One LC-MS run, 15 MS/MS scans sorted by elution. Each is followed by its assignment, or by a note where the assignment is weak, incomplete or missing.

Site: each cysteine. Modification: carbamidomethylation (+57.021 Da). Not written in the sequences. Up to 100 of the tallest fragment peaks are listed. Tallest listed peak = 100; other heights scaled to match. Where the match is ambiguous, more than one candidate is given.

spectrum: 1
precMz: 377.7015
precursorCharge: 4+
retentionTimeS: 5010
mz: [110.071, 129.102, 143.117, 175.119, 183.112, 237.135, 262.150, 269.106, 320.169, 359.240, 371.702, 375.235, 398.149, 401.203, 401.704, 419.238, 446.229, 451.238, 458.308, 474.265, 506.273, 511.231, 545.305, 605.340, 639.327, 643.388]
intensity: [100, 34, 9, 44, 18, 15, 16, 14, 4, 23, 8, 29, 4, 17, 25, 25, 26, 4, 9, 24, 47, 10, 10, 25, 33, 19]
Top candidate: AVHEQSLHVSPFR isolated at M+1
Confidence in the match: secure
Could also be: nothing close
PTMs: none; Molecular formula: C67H103N21O19; Share of listed intensity explained: 51%; Cleavages seen: 6 of 12; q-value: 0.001; Precursor neutral mass: 1506.777 Da (M+1 peak)
Labelled peaks: 110.071: imm. H; 143.117: a2; 175.119: y1; 237.135: int. VH; 371.702: y6²⁺; 419.238: y3; 446.229: y11³⁺; 506.273: y4; 605.340: y5

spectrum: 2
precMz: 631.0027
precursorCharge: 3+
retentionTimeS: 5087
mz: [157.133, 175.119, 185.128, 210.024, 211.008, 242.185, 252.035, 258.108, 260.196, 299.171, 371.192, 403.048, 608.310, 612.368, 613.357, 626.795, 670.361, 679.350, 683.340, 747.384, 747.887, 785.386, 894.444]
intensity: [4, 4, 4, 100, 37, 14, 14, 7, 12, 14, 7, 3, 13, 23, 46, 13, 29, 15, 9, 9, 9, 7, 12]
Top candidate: IANVKIN[Deamidated]DKSQAFNTAR
Confidence in the match: probable
Could also be: nothing close
PTMs: deamidation on N7; Molecular formula: C81H135N25O27; Share of listed intensity explained: 26%; Cleavages seen: 9 of 16; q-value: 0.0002; Precursor neutral mass: 1889.986 Da
Labelled peaks: 157.133: a2; 175.119: y1; 185.128: b2; 299.171: b3; 608.310: y5; 626.795: y11²⁺; 679.350: y6; 683.340: y12²⁺; 747.384: y13²⁺; 747.887: y13²⁺ 13C; 894.444: y8

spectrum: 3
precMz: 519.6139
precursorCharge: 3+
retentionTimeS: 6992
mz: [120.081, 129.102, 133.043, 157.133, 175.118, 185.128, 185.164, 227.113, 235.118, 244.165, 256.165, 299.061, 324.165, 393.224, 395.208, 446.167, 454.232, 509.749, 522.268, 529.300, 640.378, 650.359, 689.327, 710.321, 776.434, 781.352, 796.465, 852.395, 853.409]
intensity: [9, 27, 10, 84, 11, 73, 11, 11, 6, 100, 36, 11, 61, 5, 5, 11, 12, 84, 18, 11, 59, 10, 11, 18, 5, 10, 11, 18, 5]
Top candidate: ALRGLEVGACGLDPK isolated at M+1
Confidence in the match: probable
Could also be: nothing close
PTMs: only the fixed ones; Molecular formula: C66H114N20O21S; Share of listed intensity explained: 54%; Cleavages seen: 6 of 14; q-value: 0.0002; Precursor neutral mass: 1555.820 Da (M+1 peak)
Labelled peaks: 129.102: y1-H2O; 133.043: imm. C(cam); 157.133: a2; 185.128: b2; 244.165: y2; 446.167: int. CGLD; 529.300: y5; 640.378: b6; 689.327: y6; 796.465: b8

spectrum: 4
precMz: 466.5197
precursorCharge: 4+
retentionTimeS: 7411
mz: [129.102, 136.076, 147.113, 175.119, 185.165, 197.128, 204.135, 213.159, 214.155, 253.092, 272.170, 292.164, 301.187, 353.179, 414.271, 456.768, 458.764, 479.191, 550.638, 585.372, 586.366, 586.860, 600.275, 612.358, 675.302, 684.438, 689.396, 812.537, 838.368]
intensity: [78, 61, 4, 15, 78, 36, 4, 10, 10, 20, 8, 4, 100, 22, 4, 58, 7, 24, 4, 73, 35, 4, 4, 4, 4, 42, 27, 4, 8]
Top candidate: LVPEHDPVYKVSIIPR isolated at M+1
Confidence in the match: uncertain
Could also be: IVPEHDPVYKVSIIPR isolated at M+1 [uncertain]
The sequence fits with Ile and with Leu.
Precursor neutral mass: 1862.050 Da (M+1 peak)
Labelled peaks, taking the likeliest candidate: 136.076: imm. Y; 175.119: y1; 185.165: a2; 197.128: int. VP; 213.159: b2; 253.092: int. HD; 272.170: y2; 292.164: int. YK; 479.191: int. PEHD; 550.638: y14³⁺; 585.372: y5; 586.366: y10²⁺; 684.438: y6; 812.537: y7

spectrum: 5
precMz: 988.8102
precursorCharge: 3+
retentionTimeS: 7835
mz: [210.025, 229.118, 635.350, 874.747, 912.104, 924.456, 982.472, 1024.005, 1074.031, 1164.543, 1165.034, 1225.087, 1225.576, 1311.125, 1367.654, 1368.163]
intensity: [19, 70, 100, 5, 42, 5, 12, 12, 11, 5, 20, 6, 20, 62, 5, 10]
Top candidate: DLLGDSSEVSLSHKNCDKVQDPYSLR isolated at M+2
Confidence in the match: uncertain
Could also be: nothing close
Precursor neutral mass: 2963.409 Da (M+2 peak)
Labelled peaks: 229.118: b2; 635.350: y5; 912.104: y24³⁺; 982.472: precursor-NH3³⁺; 1024.005: y17²⁺; 1164.543: b21²⁺; 1165.034: b21²⁺ 13C; 1225.087: y21²⁺; 1311.125: y23²⁺; 1367.654: y24²⁺; 1368.163: y24²⁺ 13C

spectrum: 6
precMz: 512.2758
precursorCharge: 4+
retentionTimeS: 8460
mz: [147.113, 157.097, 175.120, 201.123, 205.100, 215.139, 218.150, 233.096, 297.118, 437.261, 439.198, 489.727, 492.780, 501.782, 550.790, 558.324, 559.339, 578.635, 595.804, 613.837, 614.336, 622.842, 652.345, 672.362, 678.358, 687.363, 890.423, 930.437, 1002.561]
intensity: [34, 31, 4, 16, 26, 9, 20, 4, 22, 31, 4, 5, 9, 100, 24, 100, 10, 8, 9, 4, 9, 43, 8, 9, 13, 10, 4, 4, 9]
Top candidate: no confident match
Precursor neutral mass: 2045.074 Da

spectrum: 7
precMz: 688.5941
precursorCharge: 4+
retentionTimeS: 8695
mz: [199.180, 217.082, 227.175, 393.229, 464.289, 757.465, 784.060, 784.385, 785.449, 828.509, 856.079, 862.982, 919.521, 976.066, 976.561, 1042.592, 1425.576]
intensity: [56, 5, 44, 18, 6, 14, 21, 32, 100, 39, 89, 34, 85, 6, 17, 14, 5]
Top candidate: ALSEGVEYRDASDTDVDVALNRLNK isolated at M+1
Confidence in the match: probable
Could also be: nothing close
PTMs: none; Molecular formula: C115H188N34O44; Share of listed intensity explained: 31%; Cleavages seen: 6 of 24; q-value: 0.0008; Precursor neutral mass: 2750.347 Da (M+1 peak)
Labelled peaks: 464.289: y8²⁺; 757.465: y6; 784.060: y21³⁺; 828.509: y7; 856.079: y23³⁺; 1042.592: y9

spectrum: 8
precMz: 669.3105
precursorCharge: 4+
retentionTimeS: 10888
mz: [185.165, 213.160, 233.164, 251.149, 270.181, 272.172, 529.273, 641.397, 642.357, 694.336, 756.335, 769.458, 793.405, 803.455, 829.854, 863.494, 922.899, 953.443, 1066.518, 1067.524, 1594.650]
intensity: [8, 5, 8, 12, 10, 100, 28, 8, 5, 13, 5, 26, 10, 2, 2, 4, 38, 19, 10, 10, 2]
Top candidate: LHAEDCTQAEREAFADWLAADPR isolated at M+2
Confidence in the match: probable
Could also be: nothing close
PTMs: only the fixed ones; Molecular formula: C114H170N34O39S; Share of listed intensity explained: 59%; Cleavages seen: 7 of 22; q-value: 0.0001; Precursor neutral mass: 2673.213 Da (M+2 peak)
Labelled peaks: 251.149: b2; 272.172: y2; 529.273: y5; 642.357: y6; 756.335: b13²⁺; 829.854: b14²⁺; 922.899: b16²⁺

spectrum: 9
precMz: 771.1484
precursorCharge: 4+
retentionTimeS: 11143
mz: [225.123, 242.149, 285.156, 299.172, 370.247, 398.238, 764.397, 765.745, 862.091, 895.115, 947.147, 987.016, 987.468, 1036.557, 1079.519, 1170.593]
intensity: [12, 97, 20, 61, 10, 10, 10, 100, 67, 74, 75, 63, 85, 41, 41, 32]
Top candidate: LQGVVGQLQGAAHALAQSAGHVGDNAGAAQQR isolated at M+1
Confidence in the match: uncertain
Could also be: nothing close
Precursor neutral mass: 3080.564 Da (M+1 peak)
Labelled peaks: 225.123: b2-NH3; 242.149: b2; 285.156: int. QGV; 299.172: b3; 398.238: b4; 862.091: y27³⁺; 895.115: y28³⁺; 947.147: y30³⁺; 987.468: y10; 1079.519: y23²⁺

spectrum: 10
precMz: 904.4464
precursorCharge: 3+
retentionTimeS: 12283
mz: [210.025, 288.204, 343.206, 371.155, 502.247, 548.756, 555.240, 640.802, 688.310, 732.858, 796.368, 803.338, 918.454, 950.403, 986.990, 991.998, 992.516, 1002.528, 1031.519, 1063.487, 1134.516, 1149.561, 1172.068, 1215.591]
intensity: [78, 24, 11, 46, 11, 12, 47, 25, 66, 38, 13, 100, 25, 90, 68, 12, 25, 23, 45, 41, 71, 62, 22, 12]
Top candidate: IAPSPTGDPHVGTAYIALFN[Deamidated]YCFAK
Confidence in the match: probable
Could also be: nothing close
PTMs: deamidation on N20; Molecular formula: C126H183N29O36S; Share of listed intensity explained: 62%; Cleavages seen: 9 of 24; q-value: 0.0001; Precursor neutral mass: 2710.317 Da
Labelled peaks: 371.155: int. PTGD; 555.240: int. PSPTGD; 688.310: y5; 732.858: b15²⁺; 803.338: y6; 950.403: y7; 986.990: y17²⁺; 1063.487: y8; 1134.516: y9; 1172.068: y21²⁺; 1215.591: y22²⁺

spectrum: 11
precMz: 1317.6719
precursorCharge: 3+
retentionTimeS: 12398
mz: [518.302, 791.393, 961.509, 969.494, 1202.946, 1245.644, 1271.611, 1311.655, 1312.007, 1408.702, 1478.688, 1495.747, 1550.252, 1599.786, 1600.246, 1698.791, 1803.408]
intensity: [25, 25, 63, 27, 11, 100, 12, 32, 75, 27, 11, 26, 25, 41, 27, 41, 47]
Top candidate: TDKPIVVVGSMRPGTAMSADGMLN[Deamidated]LYNAVAVASDKQSR
Confidence in the match: uncertain
Could also be: TDKPIVVVGSMRPGTAMSADGMLNLYNAVAVASDKQSR isolated at M+1 [outside chance]
A deamidated peptide is hard to tell from a heavier isotope of the unmodified one.
Precursor neutral mass: 3949.994 Da
Labelled peaks, taking the likeliest candidate: 518.302: y4; 791.393: y7; 961.509: y9; 969.494: y18²⁺; 1202.946: y35³⁺; 1245.644: y12; 1311.655: precursor-H2O³⁺; 1312.007: precursor-NH3³⁺; 1408.702: y13; 1495.747: b29²⁺; 1550.252: y30²⁺; 1599.786: y31²⁺

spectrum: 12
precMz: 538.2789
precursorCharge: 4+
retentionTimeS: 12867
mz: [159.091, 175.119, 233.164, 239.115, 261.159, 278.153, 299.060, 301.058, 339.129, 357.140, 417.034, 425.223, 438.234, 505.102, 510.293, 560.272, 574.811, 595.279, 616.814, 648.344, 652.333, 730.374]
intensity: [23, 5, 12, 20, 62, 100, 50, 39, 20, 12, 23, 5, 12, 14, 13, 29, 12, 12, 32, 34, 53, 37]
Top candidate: ATAAEVFGVALEDVTTDQRR isolated at M+1
Confidence in the match: probable
Could also be: nothing close
PTMs: none; Molecular formula: C91H149N27O33; Share of listed intensity explained: 27%; Cleavages seen: 6 of 19; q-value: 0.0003; Precursor neutral mass: 2149.086 Da (M+1 peak)
Labelled peaks: 175.119: y1; 438.234: y7²⁺; 560.272: y9²⁺; 616.814: y10²⁺; 652.333: y11²⁺; 730.374: y13²⁺

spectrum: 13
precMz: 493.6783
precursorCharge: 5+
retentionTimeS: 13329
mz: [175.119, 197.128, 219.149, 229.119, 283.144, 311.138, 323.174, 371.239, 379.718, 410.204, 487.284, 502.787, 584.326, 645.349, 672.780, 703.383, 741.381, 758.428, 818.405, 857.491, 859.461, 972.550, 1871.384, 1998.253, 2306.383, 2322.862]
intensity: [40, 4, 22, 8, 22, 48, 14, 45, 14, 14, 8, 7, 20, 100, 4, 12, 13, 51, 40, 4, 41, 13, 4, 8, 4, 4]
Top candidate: TPYRIDILQPVYFVLPNMKR isolated at M+1
Confidence in the match: probable
Could also be: nothing close
PTMs: none; Molecular formula: C116H183N29O28S; Share of listed intensity explained: 71%; Cleavages seen: 8 of 19; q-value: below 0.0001; Precursor neutral mass: 2463.355 Da (M+1 peak)
Labelled peaks: 175.119: y1; 197.128: int. PV; 229.119: int. ID; 283.144: int. YF-CO; 311.138: int. YF; 323.174: y5²⁺; 379.718: y6²⁺; 410.204: int. VYF; 502.787: y8²⁺; 584.326: y9²⁺; 645.349: y5; 758.428: y6; 857.491: y7; 859.461: b7; 972.550: b8

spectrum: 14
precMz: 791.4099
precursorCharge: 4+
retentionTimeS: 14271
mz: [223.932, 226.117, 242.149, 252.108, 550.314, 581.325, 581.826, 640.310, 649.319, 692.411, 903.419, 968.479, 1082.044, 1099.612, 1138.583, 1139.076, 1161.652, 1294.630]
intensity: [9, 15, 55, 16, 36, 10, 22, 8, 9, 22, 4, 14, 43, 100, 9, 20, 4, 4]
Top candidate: LQQSSIDIISLECHNSHVPMDLLELIR isolated at M+2
Confidence in the match: outside chance
Could also be: LQQSSIDIISLECHNSHVPMDLIELIR isolated at M+2 [outside chance]
The sequence fits with Ile and with Leu.
Precursor neutral mass: 3161.610 Da (M+2 peak)
Labelled peaks, taking the likeliest candidate: 242.149: b2; 252.108: int. HN; 550.314: y9²⁺; 1082.044: y18²⁺; 1099.612: y9; 1138.583: y19²⁺; 1139.076: y19²⁺ 13C

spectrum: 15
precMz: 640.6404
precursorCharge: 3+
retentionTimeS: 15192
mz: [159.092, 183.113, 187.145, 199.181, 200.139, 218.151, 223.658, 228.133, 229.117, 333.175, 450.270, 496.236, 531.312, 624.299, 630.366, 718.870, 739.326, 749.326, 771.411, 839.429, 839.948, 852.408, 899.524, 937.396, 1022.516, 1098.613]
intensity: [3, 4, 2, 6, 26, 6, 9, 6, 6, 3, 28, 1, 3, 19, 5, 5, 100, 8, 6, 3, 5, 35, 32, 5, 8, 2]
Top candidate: NLMNEFM[Oxidation]GLIN[Deamidated]GAYDAK isolated at M+2
Confidence in the match: probable
Could also be: nothing close
PTMs: oxidation on M7 and deamidation on N11; Molecular formula: C83H128N20O28S2; Share of listed intensity explained: 65%; Cleavages seen: 9 of 16; Precursor neutral mass: 1918.899 Da (M+2 peak)
Labelled peaks: 200.139: a2; 218.151: y2; 228.133: b2; 229.117: int. IN[Deamidated]; 333.175: y3; 496.236: y4; 624.299: y6; 739.326: y7; 749.326: b6; 852.408: y8; 1022.516: y10

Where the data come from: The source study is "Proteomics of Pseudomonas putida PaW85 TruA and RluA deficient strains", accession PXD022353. The sample analysed here came from Pseudomonas putida KT2440. enzyme=trypsin. MS used: LTQ Orbitrap XL.